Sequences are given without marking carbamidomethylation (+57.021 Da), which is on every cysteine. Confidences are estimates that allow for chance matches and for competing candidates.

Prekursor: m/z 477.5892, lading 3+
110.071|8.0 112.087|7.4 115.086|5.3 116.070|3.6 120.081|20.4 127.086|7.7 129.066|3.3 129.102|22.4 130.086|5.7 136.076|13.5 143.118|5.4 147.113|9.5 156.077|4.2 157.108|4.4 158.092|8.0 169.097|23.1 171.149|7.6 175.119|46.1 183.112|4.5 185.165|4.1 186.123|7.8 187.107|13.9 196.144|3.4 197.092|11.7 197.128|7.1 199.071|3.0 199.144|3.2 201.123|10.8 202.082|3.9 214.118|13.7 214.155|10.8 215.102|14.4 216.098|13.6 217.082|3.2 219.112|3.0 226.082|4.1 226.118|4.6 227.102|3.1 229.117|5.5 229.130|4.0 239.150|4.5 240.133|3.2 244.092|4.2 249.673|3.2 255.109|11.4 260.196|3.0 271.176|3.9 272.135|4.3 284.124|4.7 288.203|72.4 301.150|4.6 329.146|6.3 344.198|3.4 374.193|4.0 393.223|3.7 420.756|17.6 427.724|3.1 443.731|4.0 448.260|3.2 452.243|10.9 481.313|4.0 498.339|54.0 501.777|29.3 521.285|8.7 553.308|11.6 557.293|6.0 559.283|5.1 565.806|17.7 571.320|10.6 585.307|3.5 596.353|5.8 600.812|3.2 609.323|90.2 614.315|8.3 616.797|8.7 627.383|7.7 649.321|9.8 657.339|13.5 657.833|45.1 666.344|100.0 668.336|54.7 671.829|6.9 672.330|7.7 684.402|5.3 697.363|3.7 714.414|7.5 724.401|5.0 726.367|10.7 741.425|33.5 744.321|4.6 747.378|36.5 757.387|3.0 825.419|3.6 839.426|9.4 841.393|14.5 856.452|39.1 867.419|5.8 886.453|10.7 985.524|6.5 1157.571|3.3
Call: VNSQVRPEQFAR 99%
PTMs: none; Elemental formula: C61H99N21O19; Precursor mass error: +2.2 ppm; Bond coverage: 9 of 11; Source protein: Retinal-specific phospholipid-transporting ATPase ABCA4 (ABCA4, F1MWM0); Precursor neutral mass: 1429.746 Da; Peptide ends: one end was not made by the enzyme; Residues the ladder does not order: P7-E8, F10-A11
Peaks accounted for:
- 175.119: y1
- 393.223: y3
- 521.285: y4
- 747.378: y6
- 374.193: y6 2+
- 452.243: y7 2+
- 501.777: y8 2+
- 565.806: y9 2+
- 609.323: y10 2+
- 666.344: y11 2+
- 214.118: b2
- 301.150: b3
- 157.108: y1-H2O
- 158.092: y1-NH3
- 229.130: y2-NH3
- 886.453: y7-NH3
- 443.731: y7-NH3 2+
- 985.524: y8-NH3
- 557.293: y9-NH3 2+
- 600.812: y10-NH3 2+
- 657.339: y11-H2O 2+
- 657.833: y11-NH3 2+
- 197.092: b2-NH3
- 284.124: b3-NH3
- 186.123: a2
- 202.082: internal-NS
- 216.098: internal-SQ
- 219.112: internal-FA
- 227.102: internal-PE
- 112.087: Imm-R-NH3
- 120.081: Imm-F

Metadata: The sample was taken from Bos taurus. Rod outer segments in LiP buffer, calmodulin titration, 5 min proteinase K or water, boiled, deoxycholate, TCEP/iodoacetamide, trypsin/Lys-C, C18 cleanup; Easy-nLC 1200 C18 120 min gradient, Orbitrap Exploris 480, 41-window DIA; pooled DDA for library. Conditions of this sample: material: rod outer segment membranes. Digestion: trypsin. Recorded with HCD fragmentation (instrument: Orbitrap Exploris 480).